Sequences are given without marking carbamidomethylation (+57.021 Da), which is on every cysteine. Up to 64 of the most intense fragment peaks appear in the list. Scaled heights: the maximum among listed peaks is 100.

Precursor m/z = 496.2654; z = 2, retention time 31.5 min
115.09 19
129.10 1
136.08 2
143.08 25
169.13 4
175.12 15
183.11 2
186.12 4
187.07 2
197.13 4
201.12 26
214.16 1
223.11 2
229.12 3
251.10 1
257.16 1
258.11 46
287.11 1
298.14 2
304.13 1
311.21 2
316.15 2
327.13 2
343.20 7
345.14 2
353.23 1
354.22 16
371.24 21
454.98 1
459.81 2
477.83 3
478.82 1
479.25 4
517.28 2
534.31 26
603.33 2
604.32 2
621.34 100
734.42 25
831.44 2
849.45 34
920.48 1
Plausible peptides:
  AADISYPVR: secure
Elemental formula: C44H70N12O14
Mass error: +2.8 ppm
Bonds covered: 7 of 8
Neutral mass: 990.516 Da
Order taken from the database: P7-V8
Identified fragments: 621.34 [y5], 258.11 [b3], 849.45 [y7], 534.31 [y4], 201.12 [internal IS], 734.42 [y6], 143.08 [b2], 371.24 [y3], 115.09 [a2], 354.22 [y3-NH3], 175.12 [y1], 169.13 [internal PV-CO], 197.13 [internal PV], 229.12 [internal DI], 316.15 [internal DIS], 603.33 [y5-H2O], 831.44 [y7-H2O], 298.14 [internal DIS-H2O], 183.11 [internal IS-H2O], 187.07 [internal AD], 136.08 [imm Y], 604.32 [y5-NH3], 517.28 [y4-NH3], 223.11 [internal SY-CO], 920.48 [y8], 257.16 [y2-NH3], 251.10 [internal SY], 353.23 [y3-H2O]

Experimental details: Source species: Homo sapiens. Ions fragmented via HCD.